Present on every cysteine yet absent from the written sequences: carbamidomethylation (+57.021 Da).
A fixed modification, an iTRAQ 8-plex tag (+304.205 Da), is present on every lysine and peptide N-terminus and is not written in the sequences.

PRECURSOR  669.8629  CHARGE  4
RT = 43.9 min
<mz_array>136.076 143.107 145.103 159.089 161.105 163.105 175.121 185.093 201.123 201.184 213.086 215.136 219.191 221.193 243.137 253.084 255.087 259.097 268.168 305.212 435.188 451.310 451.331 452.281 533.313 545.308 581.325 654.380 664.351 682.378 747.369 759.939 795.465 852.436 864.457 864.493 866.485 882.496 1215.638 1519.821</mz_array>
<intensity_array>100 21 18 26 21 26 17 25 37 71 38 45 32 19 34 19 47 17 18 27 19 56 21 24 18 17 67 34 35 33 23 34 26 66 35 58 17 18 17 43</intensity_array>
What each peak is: 136.076 -> imm. Y, 451.310 -> y1, 452.281 -> b1, 581.325 -> b2, 654.380 -> a3, 664.351 -> b3-H2O, 682.378 -> b3, 759.939 -> y10++, 795.465 -> b4, 864.493 -> b5-H2O, 882.496 -> b5
Sequences that fit:
* FETLSYLPDLTDEQLRK - 90%
Calculated mass: 2675.4632 Da | Error: -15.2 ppm | Backbone bonds with an ion: 7 of 16 | Taxon: Arachis hypogaea | Order not shown by the fragments: Y6-L7, P8-R16

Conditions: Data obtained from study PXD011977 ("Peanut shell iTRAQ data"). Species sampled: Arachis hypogaea. The sample: run type: fraction series; material: shell; extract: high-pH reversed-phase peptide fraction; itraq channels: mixed treatment conditions. Proteolysis: trypsin. For these measurements the instrument was TripleTOF 5600.